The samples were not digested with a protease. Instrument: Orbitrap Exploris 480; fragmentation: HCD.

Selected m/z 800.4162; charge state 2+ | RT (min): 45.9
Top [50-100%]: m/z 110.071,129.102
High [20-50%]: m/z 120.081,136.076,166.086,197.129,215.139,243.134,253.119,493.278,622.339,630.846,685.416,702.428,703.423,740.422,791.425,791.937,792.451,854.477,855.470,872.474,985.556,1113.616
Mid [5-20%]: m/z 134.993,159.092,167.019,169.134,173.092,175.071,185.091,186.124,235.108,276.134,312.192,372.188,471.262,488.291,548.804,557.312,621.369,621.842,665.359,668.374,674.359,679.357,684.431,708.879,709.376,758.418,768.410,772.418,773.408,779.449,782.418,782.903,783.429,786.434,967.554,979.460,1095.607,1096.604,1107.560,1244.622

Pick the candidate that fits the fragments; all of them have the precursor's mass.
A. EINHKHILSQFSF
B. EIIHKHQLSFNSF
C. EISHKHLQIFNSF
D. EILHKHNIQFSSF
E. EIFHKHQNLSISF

D, that is, EILHKHNIQFSSF. Series b and y, matched ions: 9 for A, 11 for B, 5 for C, 15 for D and 5 for E.

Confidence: almost certain
Peak annotations: 110.07 = imm H, 215.14 = a2, 120.08 = imm F, 253.12 = y2, 985.56 = b8, 1113.62 = b9, 166.09 = y1, 243.13 = b2, 872.47 = b7, 493.28 = b4, 740.42 = b6-H2O, 630.85 = b10^2+, 622.34 = b10-NH3^2+, 557.31 = b9^2+, 1107.56 = y9, 674.36 = b11^2+, 621.37 = b5, 979.46 = y8, 548.80 = b9-NH3^2+, 967.55 = b8-H2O, 235.11 = y2-H2O, 709.38 = b12-H2O^2+ isotope, 1244.62 = y10, 276.13 = QF internal, 665.36 = b11-H2O^2+, 621.84 = b10-H2O^2+, 679.36 = y11^2+, 708.88 = b12-H2O^2+, 175.07 = SS internal, 1096.60 = b9-H2O isotope, 1095.61 = b9-H2O